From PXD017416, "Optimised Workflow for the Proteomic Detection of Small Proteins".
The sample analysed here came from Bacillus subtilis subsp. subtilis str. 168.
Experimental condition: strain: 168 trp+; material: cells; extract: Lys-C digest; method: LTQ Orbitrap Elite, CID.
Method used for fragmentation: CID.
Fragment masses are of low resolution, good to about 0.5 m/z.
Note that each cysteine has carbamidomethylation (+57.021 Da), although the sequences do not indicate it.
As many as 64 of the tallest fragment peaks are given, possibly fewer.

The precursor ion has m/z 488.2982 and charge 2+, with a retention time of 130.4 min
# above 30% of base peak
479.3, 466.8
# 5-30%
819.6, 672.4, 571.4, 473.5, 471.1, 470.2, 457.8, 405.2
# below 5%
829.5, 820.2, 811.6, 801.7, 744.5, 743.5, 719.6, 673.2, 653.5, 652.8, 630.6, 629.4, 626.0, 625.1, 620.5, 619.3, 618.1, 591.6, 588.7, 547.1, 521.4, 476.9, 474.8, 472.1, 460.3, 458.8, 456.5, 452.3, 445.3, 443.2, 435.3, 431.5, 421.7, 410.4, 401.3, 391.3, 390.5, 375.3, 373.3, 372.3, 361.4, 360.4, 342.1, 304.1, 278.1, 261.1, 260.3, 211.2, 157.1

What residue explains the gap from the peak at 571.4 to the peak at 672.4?
It works out to 101.0, which fits threonine (T) (residue mass 101.0).

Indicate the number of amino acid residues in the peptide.
Its length is 8 residues.

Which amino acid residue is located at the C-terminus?
Residue: lysine (K).

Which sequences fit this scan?
  [Carbamyl]-LFTPITIK [0.85]
  something unlisted [0.15]

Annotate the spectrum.
b2 (304.1) | b3 (405.2) | p-H2O++ (479.3) | y5 (571.4) | y6 (672.4) | y7 (819.6)

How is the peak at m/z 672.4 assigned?
m/z 672.4 is y6: the last 6 residues (TPITIK), charge 1+.

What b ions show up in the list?
b2 and b3.

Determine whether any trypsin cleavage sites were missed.
None present.

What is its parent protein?
NADPH dehydrogenase (namA, P54550), residues 5 to 12.